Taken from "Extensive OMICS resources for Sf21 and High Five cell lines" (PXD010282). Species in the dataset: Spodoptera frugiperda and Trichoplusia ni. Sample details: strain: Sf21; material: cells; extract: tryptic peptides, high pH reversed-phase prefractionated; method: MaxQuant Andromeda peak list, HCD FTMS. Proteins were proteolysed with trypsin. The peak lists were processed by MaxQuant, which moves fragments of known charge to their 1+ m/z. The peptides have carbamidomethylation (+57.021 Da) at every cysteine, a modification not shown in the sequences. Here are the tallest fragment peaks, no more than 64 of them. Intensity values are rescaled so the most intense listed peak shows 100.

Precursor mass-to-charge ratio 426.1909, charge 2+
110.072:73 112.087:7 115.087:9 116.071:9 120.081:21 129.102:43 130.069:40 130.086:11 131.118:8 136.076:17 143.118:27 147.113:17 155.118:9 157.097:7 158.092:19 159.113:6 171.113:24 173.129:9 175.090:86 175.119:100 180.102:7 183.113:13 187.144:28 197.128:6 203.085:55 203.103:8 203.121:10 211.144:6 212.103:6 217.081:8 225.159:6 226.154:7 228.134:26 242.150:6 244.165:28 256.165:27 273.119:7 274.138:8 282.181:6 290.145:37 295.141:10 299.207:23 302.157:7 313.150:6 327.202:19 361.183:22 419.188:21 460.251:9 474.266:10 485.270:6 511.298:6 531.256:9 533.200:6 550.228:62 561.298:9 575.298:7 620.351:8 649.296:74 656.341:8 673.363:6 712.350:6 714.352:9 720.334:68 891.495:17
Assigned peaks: 175.119 y1 +R | 290.145 y2 +D | 419.188 y3 +E | 550.228 y4 +M | 649.296 y5 +V | 720.334 y6 +A | 203.085 b2 +MA | 158.092 y1-17 | 273.119 y2-17 | 533.200 y4-17 | 175.090 a2 | 143.118 int AV-28 | 171.113 int AV | 112.087 immonium R-17
Ranked matches:
1. MAVMEDR - high
Formula: C33H58N10O12S2; Calculated monoisotopic mass: 850.3677 Da; Explained intensity: 47%; Neutral mass: 850.367 Da; Stretches of unproven order: none